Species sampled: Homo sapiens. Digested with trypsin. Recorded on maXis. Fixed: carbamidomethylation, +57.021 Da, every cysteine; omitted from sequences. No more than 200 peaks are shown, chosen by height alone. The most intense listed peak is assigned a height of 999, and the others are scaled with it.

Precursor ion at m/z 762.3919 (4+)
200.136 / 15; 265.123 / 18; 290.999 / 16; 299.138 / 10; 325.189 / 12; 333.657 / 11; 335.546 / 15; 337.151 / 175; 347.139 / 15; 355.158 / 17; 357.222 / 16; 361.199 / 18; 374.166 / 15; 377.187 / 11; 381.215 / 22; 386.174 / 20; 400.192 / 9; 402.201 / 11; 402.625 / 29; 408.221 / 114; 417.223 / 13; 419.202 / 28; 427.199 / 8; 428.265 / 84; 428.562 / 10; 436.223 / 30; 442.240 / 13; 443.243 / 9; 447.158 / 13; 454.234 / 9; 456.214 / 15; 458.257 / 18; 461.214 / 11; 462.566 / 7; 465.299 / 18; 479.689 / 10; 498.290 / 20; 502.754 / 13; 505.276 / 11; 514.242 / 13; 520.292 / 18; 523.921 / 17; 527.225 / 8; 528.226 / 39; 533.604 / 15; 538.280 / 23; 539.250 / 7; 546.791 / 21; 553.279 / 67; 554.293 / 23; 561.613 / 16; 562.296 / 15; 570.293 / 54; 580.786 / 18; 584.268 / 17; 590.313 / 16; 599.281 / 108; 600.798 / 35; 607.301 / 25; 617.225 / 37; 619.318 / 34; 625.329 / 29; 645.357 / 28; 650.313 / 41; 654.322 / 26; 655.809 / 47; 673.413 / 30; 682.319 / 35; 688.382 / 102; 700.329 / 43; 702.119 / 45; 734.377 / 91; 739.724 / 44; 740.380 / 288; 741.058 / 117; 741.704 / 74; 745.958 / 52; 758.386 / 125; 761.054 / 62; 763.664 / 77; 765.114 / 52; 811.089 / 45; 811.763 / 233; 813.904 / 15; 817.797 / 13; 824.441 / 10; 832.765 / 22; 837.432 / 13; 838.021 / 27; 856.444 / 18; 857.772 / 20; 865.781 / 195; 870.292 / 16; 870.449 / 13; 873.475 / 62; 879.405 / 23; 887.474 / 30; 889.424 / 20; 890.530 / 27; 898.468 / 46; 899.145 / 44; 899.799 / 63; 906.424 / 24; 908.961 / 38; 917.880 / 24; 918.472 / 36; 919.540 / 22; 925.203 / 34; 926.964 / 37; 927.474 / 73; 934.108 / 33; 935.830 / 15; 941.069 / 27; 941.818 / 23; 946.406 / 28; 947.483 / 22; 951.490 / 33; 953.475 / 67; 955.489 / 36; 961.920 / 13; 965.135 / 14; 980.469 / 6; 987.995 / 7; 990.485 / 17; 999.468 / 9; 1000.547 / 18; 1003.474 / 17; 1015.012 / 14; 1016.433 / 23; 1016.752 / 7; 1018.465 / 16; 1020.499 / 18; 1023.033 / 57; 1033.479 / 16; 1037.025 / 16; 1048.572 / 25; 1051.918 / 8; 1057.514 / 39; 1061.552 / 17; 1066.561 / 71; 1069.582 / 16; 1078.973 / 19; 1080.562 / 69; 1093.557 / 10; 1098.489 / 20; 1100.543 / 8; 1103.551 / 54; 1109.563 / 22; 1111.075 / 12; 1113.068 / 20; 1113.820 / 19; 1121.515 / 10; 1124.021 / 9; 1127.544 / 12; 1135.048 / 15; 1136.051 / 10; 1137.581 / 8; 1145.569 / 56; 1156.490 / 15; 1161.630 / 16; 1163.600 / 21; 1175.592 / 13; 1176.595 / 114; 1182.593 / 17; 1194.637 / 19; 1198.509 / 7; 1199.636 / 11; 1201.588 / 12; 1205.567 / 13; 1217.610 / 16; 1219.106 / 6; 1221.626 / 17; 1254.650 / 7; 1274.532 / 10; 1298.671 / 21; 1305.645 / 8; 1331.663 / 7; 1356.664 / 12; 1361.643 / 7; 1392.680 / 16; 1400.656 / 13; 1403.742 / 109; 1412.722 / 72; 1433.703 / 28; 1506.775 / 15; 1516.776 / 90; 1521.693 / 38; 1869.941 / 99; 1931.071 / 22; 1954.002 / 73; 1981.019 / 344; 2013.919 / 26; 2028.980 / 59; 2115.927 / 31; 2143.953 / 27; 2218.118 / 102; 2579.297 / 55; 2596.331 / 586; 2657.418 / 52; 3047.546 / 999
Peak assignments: 553.279 [y4]; 654.322 [y5 +T]; 824.441 [y7 +GL]; 953.475 [y8 +E]; 1066.561 [y9 +L]; 1194.637 [y10 +Q]; 1331.663 [y11 +H]; 1023.033 [y17++]; 1080.562 [y18++ +D]; 357.222 [b3 +RSL]; 428.265 [b4 +A]; 688.382 [b6 +PY]; 887.474 [b8 +AQ]; 1103.551 [b10 +DT]; 926.964 [b16++]; 1981.019 [b17 +Q]; 741.704 [b19+++ +LE]; 1176.595 [y10-H2O]; 870.449 [b8-NH3]; 607.301 [b11-H2O++]; 918.472 [b16-NH3++]; 927.474 [b16++ isotope]
Interpretation: RSLAPYAQDTQEKLNHQLEGLTFQMK [probable]
Mods: none
Error: +1.4 ppm
Cleavages seen: 13 of 25
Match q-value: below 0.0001
From protein: Apolipoprotein A-IV (APOA4, P06727)
Residues: 221-246
Taxon: Homo sapiens
Measured neutral mass: 3045.538 Da
Order not fixed by the main ion series: R1-L3, P5-Y6, A7-Q8, Q11-N15, G20-L21, F23-K26